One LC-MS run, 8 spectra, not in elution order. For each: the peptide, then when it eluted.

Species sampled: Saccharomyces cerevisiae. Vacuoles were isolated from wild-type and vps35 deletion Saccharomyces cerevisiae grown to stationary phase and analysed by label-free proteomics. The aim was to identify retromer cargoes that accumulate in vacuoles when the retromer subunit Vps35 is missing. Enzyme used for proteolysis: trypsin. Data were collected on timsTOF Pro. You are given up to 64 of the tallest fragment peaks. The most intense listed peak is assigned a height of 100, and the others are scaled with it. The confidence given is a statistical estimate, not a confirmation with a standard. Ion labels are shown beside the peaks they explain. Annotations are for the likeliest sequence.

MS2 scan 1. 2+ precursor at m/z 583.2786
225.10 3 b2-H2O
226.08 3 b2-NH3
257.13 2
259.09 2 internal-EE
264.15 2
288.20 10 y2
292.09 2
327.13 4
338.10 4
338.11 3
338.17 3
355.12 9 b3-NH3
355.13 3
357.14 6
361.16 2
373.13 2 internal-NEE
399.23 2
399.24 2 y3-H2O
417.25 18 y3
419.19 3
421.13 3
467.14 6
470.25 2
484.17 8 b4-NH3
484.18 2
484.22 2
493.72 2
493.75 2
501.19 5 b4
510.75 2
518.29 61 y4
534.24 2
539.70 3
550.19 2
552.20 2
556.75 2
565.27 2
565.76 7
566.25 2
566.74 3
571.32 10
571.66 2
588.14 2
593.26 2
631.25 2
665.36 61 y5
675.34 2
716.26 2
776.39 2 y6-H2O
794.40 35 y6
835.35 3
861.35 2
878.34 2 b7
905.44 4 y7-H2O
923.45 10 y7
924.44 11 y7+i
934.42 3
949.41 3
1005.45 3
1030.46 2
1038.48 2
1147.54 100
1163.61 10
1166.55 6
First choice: QNEEFTEIR
Posterior probability: 99%
Lower-ranked matches: none
Retention time: 12.1 min

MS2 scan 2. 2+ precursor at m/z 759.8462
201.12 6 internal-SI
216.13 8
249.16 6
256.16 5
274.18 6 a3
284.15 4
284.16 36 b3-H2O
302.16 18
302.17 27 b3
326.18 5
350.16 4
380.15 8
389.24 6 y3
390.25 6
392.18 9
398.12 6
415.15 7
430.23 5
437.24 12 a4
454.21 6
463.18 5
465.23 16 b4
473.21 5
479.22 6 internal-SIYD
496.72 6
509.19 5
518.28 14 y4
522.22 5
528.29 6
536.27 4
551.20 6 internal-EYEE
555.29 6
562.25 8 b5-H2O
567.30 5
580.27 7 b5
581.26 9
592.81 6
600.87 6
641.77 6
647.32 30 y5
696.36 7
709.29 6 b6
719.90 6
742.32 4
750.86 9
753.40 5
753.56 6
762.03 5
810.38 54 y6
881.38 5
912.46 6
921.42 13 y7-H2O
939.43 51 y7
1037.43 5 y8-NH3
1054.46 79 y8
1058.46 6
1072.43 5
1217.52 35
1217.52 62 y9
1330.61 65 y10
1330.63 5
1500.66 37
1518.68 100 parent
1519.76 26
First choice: TSIYDEYEEELK
Posterior probability: 99%
Lower-ranked matches: none
Retention time: 16.5 min

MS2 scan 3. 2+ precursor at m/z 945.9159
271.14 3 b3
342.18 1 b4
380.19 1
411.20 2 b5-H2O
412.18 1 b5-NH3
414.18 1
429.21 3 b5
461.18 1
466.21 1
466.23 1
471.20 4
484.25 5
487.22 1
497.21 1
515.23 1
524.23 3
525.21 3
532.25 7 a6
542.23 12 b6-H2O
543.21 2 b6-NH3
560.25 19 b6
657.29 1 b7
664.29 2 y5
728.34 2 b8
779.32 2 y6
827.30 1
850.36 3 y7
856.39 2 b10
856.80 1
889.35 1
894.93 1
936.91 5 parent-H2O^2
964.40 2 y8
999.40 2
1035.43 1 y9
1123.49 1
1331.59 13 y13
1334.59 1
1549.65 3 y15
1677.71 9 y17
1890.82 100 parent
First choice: NVGASMPAGAANADSEDWK
Posterior probability: 99%
Lower-ranked matches: none
Retention time: 13.3 min

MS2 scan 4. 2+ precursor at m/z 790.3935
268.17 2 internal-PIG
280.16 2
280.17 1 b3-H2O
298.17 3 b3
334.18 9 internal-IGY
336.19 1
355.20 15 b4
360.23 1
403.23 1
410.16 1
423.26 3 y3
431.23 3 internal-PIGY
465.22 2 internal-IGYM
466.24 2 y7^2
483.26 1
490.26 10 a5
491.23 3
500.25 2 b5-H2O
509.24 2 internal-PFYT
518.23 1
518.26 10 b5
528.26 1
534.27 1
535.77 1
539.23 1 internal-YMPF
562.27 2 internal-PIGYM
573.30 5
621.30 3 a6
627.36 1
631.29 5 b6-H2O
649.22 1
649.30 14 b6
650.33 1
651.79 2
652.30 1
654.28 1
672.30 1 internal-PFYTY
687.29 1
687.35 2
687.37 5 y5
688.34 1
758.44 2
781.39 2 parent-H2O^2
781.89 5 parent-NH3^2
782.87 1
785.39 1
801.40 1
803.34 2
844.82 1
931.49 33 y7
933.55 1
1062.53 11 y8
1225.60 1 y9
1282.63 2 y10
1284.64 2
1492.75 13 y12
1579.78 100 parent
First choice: SPIGYMPFYTYLK
Posterior probability: 99%
Lower-ranked matches: none
Retention time: 23.6 min

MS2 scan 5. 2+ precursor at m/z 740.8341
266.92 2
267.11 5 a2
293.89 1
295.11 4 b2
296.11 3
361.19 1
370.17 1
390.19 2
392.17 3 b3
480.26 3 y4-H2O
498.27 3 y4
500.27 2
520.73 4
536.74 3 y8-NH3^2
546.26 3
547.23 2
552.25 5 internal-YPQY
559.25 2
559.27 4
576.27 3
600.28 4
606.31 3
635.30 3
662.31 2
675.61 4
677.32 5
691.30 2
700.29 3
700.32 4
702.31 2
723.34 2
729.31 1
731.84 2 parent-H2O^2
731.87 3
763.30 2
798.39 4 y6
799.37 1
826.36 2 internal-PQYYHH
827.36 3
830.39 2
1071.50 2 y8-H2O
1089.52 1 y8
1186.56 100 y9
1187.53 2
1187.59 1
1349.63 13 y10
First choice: MYPQYYHHVDK
Posterior probability: 99%
Lower-ranked matches: none
Retention time: 8.7 min

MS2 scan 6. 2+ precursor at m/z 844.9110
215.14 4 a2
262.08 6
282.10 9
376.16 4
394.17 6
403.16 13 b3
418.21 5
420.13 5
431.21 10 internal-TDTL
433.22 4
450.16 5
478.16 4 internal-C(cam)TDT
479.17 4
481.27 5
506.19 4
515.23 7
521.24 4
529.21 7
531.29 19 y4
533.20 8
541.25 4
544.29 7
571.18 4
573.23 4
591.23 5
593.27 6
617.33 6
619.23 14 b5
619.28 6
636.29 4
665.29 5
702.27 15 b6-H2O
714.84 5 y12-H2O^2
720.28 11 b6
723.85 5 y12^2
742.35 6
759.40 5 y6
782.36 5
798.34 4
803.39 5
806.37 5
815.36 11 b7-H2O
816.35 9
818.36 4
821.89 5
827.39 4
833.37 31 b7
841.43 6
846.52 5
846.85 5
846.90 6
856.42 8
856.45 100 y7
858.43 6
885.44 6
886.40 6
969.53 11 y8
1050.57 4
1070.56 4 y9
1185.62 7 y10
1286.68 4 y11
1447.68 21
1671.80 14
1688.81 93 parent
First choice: LEC(cam)TDTLPDILENR
Posterior probability: 99%
Lower-ranked matches: none
Retention time: 19.6 min

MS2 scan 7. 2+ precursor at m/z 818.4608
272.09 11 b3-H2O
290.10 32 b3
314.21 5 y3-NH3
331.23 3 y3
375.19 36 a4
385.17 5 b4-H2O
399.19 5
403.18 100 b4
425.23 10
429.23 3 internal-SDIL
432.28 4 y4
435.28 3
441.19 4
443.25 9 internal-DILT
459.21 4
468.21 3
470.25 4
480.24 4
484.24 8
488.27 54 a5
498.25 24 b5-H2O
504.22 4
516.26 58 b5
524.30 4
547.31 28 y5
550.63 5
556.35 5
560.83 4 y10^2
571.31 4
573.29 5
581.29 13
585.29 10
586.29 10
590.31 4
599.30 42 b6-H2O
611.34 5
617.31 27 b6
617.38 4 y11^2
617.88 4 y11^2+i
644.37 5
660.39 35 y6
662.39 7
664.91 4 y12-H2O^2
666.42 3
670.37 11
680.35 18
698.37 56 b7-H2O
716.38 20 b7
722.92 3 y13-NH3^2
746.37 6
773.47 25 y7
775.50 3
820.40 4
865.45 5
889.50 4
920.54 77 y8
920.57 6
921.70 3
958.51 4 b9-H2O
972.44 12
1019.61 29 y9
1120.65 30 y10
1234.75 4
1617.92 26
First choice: SSDILTVFLIDTIAK
Posterior probability: 99%
Lower-ranked matches: none
Retention time: 29.5 min

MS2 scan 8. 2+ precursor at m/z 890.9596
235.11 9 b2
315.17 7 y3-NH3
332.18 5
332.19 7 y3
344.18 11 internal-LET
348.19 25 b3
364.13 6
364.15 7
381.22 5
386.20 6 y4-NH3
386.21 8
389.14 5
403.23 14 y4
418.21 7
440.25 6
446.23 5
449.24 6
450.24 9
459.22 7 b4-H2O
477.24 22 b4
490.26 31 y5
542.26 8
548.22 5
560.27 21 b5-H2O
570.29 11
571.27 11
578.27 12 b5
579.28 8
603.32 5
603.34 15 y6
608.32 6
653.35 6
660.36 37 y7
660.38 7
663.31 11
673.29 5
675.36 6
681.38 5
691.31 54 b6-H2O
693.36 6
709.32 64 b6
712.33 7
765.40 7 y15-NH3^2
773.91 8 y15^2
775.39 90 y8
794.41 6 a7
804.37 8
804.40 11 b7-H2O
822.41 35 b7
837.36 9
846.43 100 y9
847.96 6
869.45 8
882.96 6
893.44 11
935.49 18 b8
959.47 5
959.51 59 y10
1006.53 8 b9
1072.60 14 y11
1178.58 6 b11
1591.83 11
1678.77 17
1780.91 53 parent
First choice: SFLETMLLADGLSANAK
Posterior probability: 99%
Lower-ranked matches: none
Retention time: 25.0 min